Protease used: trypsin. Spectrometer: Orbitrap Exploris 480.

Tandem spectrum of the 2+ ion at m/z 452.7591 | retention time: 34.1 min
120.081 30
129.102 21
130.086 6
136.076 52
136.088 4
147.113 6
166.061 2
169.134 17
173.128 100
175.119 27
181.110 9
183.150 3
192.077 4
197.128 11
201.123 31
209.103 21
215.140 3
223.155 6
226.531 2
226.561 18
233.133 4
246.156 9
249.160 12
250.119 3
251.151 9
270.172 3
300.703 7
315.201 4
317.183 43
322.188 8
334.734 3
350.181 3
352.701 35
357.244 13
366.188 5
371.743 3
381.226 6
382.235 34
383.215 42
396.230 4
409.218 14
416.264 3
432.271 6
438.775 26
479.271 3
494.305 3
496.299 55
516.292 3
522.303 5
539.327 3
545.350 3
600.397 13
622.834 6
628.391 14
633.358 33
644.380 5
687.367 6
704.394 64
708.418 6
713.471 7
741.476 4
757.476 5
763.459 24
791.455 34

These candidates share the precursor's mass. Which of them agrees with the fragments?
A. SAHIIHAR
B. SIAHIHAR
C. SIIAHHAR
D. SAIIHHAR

Candidate B. Totals of matched b and y ions: 6 for A, 11 for B, 7 for C and 6 for D.

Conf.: near certain, 99%
Fragment ions:
m/z 175.119: y1
m/z 246.156: y2
m/z 383.215: y3
m/z 496.299: y4
m/z 633.358: y5
m/z 317.183: y5++
m/z 704.394: y6
m/z 352.701: y6++
m/z 201.123: b2
m/z 409.218: b4
m/z 522.303: b5
m/z 366.188: y3-NH3
m/z 479.271: y4-NH3
m/z 687.367: y6-NH3
m/z 173.128: a2
m/z 381.226: a4
m/z 494.305: a5
m/z 181.110: internal-AH-CO
m/z 209.103: internal-AH
m/z 223.155: internal-HI-CO
m/z 251.151: internal-HI
m/z 322.188: internal-IAH